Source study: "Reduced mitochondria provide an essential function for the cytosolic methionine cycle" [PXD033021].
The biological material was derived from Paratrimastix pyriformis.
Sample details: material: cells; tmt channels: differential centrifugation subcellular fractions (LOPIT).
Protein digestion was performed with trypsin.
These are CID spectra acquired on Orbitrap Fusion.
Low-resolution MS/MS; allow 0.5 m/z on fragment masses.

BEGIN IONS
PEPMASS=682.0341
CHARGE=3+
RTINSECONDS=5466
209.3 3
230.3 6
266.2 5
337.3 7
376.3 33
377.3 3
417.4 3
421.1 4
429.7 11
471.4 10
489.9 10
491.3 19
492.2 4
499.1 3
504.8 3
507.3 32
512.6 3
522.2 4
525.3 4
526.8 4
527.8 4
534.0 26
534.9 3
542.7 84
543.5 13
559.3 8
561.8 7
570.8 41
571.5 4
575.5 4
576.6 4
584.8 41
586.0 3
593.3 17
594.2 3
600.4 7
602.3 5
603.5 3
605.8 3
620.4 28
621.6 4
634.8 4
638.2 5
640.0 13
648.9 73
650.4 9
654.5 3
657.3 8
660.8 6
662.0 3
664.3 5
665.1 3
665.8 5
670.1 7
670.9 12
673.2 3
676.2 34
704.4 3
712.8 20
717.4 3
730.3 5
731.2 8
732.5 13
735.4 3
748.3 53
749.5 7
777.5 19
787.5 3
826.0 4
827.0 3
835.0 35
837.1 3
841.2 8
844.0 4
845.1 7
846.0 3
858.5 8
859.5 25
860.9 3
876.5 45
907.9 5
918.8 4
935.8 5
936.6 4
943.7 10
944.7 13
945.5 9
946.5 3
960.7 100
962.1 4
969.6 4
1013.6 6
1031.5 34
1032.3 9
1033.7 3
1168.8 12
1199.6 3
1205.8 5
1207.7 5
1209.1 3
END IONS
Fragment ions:
* 376.3 = y1
* 491.3 = y2
* 620.4 = y3
* 748.3 = y4
* 876.5 = y5
* 542.7 = y7++
* 1199.6 = y8
* 600.4 = y8++
* 657.3 = y9++
* 787.5 = y11++
* 844.0 = y12++
* 471.4 = b3
* 732.5 = b5
* 960.7 = b7
* 1031.5 = b8
* 1168.8 = b9
* 584.8 = b9++
* 648.9 = b10++
* 712.8 = b11++
* 777.5 = b12++
* 835.0 = b13++
* 602.3 = y3-H2O
* 858.5 = y5-H2O
* 859.5 = y5-NH3
* 534.0 = y7-H2O++
* 640.0 = b10-H2O++
* 507.3 = b8-H2O++ or y6++
* 676.2 = precursor-H2O+++
* 377.3 = y1 M+1
* 492.2 = y2 M+1
* 749.5 = y4 M+1
Assignment: [+229.1629]-GALAW[+3.9949]LDAHQQEDK[+229.1629]
Est. probability: 85%
PTMs: a TMT 6/10/11-plex tag on the N-terminus, oxidation to kynurenine on W5 and a TMT 6/10/11-plex tag on K14 | Monoisotopic mass: 2043.0791 Da | Matched intensity: 67% | Bond coverage: 11 of 13 | Protein match: Heat shock cognate 70 kDa protein (PAPYR_3570, A0ABQ8ULX2) | Residues: 580-593 | Species: Paratrimastix pyriformis | Observed mass: 2043.080 Da